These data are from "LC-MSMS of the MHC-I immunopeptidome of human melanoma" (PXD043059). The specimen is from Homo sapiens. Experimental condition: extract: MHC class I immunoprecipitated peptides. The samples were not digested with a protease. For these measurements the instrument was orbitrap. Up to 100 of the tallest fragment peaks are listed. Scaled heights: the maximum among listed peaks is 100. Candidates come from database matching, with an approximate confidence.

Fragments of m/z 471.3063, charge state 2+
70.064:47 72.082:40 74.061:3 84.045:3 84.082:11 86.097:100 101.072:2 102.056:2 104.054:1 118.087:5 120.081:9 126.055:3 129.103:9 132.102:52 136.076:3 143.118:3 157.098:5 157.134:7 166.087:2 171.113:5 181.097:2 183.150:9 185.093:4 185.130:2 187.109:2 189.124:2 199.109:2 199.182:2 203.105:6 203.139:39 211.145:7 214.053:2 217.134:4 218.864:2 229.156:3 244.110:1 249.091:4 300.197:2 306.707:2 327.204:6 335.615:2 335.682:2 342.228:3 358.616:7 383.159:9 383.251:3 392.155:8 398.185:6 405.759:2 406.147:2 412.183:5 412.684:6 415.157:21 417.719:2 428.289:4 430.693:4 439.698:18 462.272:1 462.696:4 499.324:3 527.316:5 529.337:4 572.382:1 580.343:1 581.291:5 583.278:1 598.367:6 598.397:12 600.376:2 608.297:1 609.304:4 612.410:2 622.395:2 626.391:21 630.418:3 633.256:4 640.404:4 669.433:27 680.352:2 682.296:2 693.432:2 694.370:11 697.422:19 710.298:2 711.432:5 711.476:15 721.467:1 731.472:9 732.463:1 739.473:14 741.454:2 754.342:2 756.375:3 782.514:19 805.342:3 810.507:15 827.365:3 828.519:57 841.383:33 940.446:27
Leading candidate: LPTKSLVAL (confident, 99%)
Modifications: none; Formula: C44H80N10O12; Intensity explained: 57%; Bonds covered: 7 of 8; Observed mass: 940.598 Da; Stretches of unproven order: K4-S5
Ion assignments: 70.064 = imm(P), 72.082 = imm(V), 74.061 = imm(T), 84.082 = imm(K-NH3), 86.097 = imm(L/I), 132.102 = y1, 143.118 = internal VA-CO, 171.113 = internal VA, 181.097 = internal PT-H2O, 183.150 = a2, 185.130 = y2-H2O, 199.109 = internal PT, 203.139 = y2, 211.145 = b2, 306.707 = y6-H2O^2, 327.204 = internal PTK, 405.759 = b8^2, 428.289 = internal KSLV, 499.324 = a5, 527.316 = b5, 612.410 = y6-H2O, 622.395 = b6-H2O, 626.391 = internal PTKSLV, 630.418 = y6, 640.404 = b6, 711.476 = a7, 721.467 = b7-H2O, 731.472 = y7, 739.473 = b7, 782.514 = a8, 810.507 = b8, 828.519 = y8